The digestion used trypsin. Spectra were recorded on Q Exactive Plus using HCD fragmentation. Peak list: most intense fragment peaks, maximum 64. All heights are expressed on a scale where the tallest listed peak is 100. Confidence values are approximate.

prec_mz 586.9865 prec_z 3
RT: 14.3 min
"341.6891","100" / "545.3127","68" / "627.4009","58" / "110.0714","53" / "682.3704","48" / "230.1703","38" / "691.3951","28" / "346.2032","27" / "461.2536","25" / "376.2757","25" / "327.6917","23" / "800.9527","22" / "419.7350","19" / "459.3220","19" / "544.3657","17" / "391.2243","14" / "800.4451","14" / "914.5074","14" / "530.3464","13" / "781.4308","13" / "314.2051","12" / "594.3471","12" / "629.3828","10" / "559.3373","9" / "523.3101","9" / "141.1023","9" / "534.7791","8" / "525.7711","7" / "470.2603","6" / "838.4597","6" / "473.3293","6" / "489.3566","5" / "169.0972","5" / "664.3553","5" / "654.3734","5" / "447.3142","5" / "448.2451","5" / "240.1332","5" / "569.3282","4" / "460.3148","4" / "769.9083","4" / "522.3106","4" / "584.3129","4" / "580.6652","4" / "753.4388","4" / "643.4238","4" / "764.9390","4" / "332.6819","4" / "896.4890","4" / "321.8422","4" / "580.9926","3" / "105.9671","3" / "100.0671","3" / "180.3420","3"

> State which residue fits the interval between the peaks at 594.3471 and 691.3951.
The peaks are 97.0480 apart, matching proline (P) with residue mass 97.0528.

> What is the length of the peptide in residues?
12 residues.

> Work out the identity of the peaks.
376.2757 -> y1, 523.3101 -> y2, 594.3471 -> y3, 691.3951 -> y4, 346.2032 -> y4++, 461.2536 -> y6++, 545.3127 -> b3, 682.3704 -> b4, 341.6891 -> b4++, 391.2243 -> b5++, 838.4597 -> b6, 419.7350 -> b6++, 470.2603 -> b7++, 534.7791 -> b8++, 530.3464 -> y3-CH4SO, 627.4009 -> y4-CH4SO, 314.2051 -> y4-CH4SO++, 914.5074 -> y7-CH4SO, 664.3553 -> b4-H2O, 332.6819 -> b4-H2O++, 525.7711 -> b8-H2O++, 654.3734 -> a4, 141.1023 -> int. PA-CO, 169.0972 -> int. PA, 110.0714 -> immonium H, 230.1703 -> whole tag

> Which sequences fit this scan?
[TMT6plex]-LSDHVGTEPAM[Oxidation]K[TMT6plex]
Certainty: very strong, 99%
Other contenders: none

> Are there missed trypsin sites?
Missed sites: 0.

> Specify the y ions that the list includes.
y1, y2, y3, y4 and y6.

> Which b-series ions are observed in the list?
b3, b4, b5, b6, b7 and b8.